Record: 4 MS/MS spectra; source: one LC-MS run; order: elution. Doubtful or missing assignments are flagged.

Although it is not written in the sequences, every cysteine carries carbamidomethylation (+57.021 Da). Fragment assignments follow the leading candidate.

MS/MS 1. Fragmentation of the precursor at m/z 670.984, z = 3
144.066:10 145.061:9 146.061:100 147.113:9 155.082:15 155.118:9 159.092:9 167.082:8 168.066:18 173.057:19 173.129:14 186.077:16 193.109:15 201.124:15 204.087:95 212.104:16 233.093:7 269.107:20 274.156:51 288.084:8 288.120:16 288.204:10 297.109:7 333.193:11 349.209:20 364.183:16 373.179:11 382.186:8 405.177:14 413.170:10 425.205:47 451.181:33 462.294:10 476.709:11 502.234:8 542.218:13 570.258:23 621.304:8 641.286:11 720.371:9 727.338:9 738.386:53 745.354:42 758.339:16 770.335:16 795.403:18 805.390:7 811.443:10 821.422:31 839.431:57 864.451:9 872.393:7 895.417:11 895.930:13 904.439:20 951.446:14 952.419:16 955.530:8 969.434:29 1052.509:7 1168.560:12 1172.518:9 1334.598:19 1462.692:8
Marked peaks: -
Sequences that fit: unassigned

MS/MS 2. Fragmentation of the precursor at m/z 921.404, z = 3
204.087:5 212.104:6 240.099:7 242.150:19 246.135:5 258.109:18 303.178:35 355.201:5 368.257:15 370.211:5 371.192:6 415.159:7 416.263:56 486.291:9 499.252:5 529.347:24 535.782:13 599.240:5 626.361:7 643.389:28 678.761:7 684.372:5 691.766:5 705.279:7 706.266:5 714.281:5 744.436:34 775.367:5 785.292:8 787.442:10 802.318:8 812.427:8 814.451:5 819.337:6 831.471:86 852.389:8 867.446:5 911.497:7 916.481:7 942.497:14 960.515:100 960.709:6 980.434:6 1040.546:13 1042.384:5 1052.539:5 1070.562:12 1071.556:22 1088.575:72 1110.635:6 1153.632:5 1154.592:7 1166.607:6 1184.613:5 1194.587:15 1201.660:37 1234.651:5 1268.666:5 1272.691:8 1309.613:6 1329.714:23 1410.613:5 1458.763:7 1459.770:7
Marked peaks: -
Sequences that fit: no reliable match

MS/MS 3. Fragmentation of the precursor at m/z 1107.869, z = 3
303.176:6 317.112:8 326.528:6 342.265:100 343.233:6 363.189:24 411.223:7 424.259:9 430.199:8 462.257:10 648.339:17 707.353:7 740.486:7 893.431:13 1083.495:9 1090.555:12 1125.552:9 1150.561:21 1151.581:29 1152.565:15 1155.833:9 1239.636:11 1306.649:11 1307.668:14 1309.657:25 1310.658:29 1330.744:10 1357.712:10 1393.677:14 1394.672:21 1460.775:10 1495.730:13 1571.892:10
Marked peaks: -
Sequences that fit: no confident match
Part of the spectrum fits: LIHSGGPYGENLAWGSGDLSGVSAVNMWVSEK, 3+, precursor 1106.53. Ions: 363.189 = y3 | 462.257 = y4 | 648.339 = y5 | 1150.561 = y10 | 1306.649 = y12 | 1309.657 = b13 | 1393.677 = y13 | 1495.730 = b14

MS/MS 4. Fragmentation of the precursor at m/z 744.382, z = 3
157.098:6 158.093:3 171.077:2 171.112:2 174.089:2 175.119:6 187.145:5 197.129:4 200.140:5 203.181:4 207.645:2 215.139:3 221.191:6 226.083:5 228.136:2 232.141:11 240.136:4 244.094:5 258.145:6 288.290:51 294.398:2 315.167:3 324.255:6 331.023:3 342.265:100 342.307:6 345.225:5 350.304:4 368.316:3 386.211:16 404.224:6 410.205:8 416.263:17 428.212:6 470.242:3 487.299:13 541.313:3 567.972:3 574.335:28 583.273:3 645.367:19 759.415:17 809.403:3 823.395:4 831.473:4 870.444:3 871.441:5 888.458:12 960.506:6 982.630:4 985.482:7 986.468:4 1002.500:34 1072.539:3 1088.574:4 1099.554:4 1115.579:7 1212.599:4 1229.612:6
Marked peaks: -
Sequences that fit: unknown

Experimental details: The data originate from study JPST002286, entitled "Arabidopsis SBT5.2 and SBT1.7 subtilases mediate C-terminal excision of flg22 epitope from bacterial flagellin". Sample conditions: organism: Arabidopsis thaliana; strain: Columbia; material: submerged culture medium; genotype: wild type; medium: B5 liquid medium with 1% sucrose; extract: Lys-C/trypsin digest. The protease used was trypsin. Tandem mass spectra were obtained on Q Exactive by means of HCD fragmentation.